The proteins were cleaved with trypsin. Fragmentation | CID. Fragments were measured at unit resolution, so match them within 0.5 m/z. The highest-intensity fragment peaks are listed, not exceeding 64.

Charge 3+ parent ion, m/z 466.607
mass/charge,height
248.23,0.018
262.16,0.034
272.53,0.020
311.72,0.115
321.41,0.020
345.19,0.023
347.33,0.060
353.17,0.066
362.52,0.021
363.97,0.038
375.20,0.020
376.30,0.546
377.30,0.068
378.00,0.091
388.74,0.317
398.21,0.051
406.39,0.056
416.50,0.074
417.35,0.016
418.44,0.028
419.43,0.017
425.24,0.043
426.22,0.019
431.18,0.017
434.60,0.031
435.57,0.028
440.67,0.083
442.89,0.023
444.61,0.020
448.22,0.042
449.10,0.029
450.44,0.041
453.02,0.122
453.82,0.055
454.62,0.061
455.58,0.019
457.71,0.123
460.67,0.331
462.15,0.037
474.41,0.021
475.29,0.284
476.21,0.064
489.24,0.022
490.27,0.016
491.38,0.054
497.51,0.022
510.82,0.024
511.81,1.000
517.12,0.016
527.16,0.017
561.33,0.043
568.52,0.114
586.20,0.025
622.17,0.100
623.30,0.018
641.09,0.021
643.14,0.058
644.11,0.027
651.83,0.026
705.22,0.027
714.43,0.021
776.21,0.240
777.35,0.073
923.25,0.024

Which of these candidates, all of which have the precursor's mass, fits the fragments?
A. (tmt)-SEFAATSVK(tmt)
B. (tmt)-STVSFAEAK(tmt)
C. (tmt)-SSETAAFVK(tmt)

The answer is C, (tmt)-SSETAAFVK(tmt).

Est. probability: 0.95
Matched peaks:
- y(1), 376.30
- y(2), 475.29
- y(3), 622.17
- y(3)^2, 311.72
- y(4)^2, 347.33
- b(5), 705.22
- b(6), 776.21
- b(6)^2, 388.74
- b(7), 923.25
- b(8)^2, 511.81
- b(7)-H2O^2, 453.02
- p-H2O^3, 460.67
- y(1) M+1, 377.30
- y(2) M+1, 476.21
- y(3) M+1, 623.30
- b(6) M+1, 777.35